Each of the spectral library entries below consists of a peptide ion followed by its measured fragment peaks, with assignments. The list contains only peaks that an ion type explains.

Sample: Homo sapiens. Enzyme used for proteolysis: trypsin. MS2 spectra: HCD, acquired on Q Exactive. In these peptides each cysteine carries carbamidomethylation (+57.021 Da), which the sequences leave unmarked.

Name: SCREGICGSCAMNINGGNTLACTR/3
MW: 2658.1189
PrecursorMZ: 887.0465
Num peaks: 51
104.053 6 imm M
133.043 10 imm C(cam)
175.119 5 y1
200.139 8 internal NI-CO
228.134 5 internal NI
246.090 5 internal MN
276.166 6 y2
305.091 4 internal CGS
404.171 4 b3
436.196 15 y3
507.233 28 y4
533.212 4 b4
575.213 3 b10-H2O 2+
584.218 3 b10 2+
590.235 4 b5
610.733 5 b11-H2O 2+
619.737 10 b11 2+
620.317 16 y5
675.323 6 a6
685.255 4 b12 2+
703.316 21 b6
721.364 14 y6
733.768 4 b13-NH3 2+
742.278 6 b13 2+
742.779 7 b13 2+ 13C
798.820 14 b14 2+
835.412 11 y7
863.348 13 b7
892.430 17 y8
920.369 6 b8
932.428 4 y9-NH3
949.449 55 y9
989.390 5 b9-H2O
1007.401 11 b9
1045.487 4 y10-H2O
1046.467 18 y10-NH3
1063.491 100 y10
1139.438 3 a10
1159.552 5 y11-NH3
1167.431 8 b10
1176.576 19 y11
1210.473 8 a11
1238.466 17 b11
1273.594 7 y12-NH3
1290.619 21 y12
1341.512 6 a12
1369.509 13 b12
1421.660 7 y13
1483.552 13 b13
1568.641 4 a14
1596.638 3 b14
P(correct): 99%

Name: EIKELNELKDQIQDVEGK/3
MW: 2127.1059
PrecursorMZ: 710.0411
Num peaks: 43
101.071 7 imm Q
102.055 11 a1
129.102 100 y1-H2O
130.086 8 y1-NH3
147.112 13 y1
186.123 6 y2-H2O
204.134 32 y2
215.139 29 a2
242.149 5 internal QI
242.185 4 internal IK
243.133 4 b2
244.091 10 internal NE
315.166 9 y3-H2O
333.176 12 y3
357.177 12 internal ELN
371.227 4 b3
432.244 11 y4
482.260 11 b4-H2O
547.271 9 y5
580.301 6 y10 2+
595.344 6 b5-H2O
597.819 4 b10-H2O 2+
629.331 10 y16 3+
636.841 10 y11 2+
658.301 6 y6-NH3
675.328 15 y6
692.353 6 y12-H2O 2+
704.036 30 parent-H2O 3+
727.395 10 b6
758.382 11 y13 2+
788.410 12 y7
814.926 13 y14 2+
838.429 5 b7-H2O
839.937 6 b14-H2O 2+
856.434 4 b7
870.440 5 y15-H2O 2+
879.446 20 y15 2+
899.448 6 y8-NH3
916.470 8 y8
934.489 5 y16-H2O 2+
943.493 19 y16 2+
1031.497 28 y9
1159.595 11 y10
P(correct): 99%

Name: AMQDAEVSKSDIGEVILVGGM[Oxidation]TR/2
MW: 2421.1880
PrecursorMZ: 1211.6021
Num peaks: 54
175.119 6 y1
244.092 4 internal QD
316.113 3 internal DAE
415.181 3 internal DAEV
444.173 4 internal QDAE
446.168 8 b4
473.245 12 y5-CH4SO
480.222 3 y4
489.212 3 a5
517.206 9 b5
537.243 32 y5
572.314 5 y6-CH4SO
636.312 14 y6
646.247 19 b6
685.397 8 y7-CH4SO
745.316 10 b7
749.396 16 y7
798.485 7 y8-CH4SO
832.346 5 b8
862.480 9 y8
888.975 5 y17 2+
897.549 5 y9-CH4SO
957.018 4 y19-CH4SO 2+
961.547 6 y9
989.016 10 y19 2+
1014.531 3 y20-CH4SO 2+
1046.532 5 y20 2+
1047.475 10 b10
1078.557 4 y21-CH4SO 2+
1083.613 15 y11-CH4SO
1090.588 3 y10
1110.558 3 y21 2+
1147.612 22 y11
1162.497 16 b11
1179.598 100 parent-CH4SO 2+
1196.698 11 y12-CH4SO
1202.589 13 parent-H2O 2+
1260.695 14 y12
1275.589 8 b12
1311.726 8 y13-CH4SO
1375.722 10 y13
1398.757 26 y14-CH4SO
1461.653 4 b14
1462.755 27 y14
1526.851 10 y15-CH4SO
1560.714 5 b15
1590.850 11 y15
1613.882 27 y16-CH4SO
1673.801 8 b16
1677.880 29 y16
1712.952 8 y17-CH4SO
1776.947 9 y17
1786.882 5 b17
1885.956 6 b18
P(correct): 99%

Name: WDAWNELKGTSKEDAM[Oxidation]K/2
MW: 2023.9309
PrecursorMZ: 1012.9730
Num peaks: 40
129.102 15 y1-H2O
130.086 3 y1-NH3
147.112 6 y1
159.091 7 imm W
230.149 4 y2-CH4SO
294.147 8 y2
301.186 3 y3-CH4SO
302.112 9 b2
365.186 12 y3
373.150 17 b3
480.210 8 y4
609.255 4 y5
760.380 3 y7-CH4SO
794.902 7 y14-CH4SO 2+
802.317 6 b6
824.377 6 y7
826.894 9 y14 2+
830.421 15 y15-CH4SO 2+
853.909 3 y15-NH3 2+
862.414 21 y15 2+
915.394 3 b7
918.451 18 y9-CH4SO
919.932 3 y16 2+
925.426 3 y8
939.918 3 b16 2+
980.971 100 parent-CH4SO 2+
982.447 23 y9
1003.964 17 parent-H2O 2+
1004.463 25 parent-NH3 2+
1046.548 8 y10-CH4SO
1110.548 11 y10
1159.623 4 y11-CH4SO
1223.628 9 y11
1288.661 3 y12-CH4SO
1352.658 4 y12
1402.714 7 y13-CH4SO
1466.710 8 y13
1545.727 3 b13
1660.762 8 b14
1731.793 6 b15
P(correct): 99%